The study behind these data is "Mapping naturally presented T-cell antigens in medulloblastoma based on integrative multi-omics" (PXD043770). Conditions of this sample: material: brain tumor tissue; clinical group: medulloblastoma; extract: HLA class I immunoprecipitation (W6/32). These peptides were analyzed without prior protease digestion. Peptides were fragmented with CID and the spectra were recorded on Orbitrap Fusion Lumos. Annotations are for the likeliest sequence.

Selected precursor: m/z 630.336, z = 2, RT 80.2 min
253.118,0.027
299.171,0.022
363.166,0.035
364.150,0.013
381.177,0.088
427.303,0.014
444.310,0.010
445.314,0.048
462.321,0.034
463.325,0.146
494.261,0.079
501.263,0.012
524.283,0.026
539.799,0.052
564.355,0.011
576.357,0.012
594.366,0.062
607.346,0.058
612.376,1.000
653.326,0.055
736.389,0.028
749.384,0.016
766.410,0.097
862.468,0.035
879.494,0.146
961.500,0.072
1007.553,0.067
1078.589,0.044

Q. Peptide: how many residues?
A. Number of residues: 11.

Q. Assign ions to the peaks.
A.
253.118,y2
299.171,b3
363.166,y3-H2O
364.150,y3-NH3
381.177,y3
494.261,y4
524.283,b5
607.346,y5
653.326,b6
736.389,y6
749.384,b7-NH3
766.410,b7
862.468,b8-NH3
879.494,b8
961.500,y8
1007.553,b9
1078.589,b10

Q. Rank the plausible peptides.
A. ANLPQELLQAY (0.99)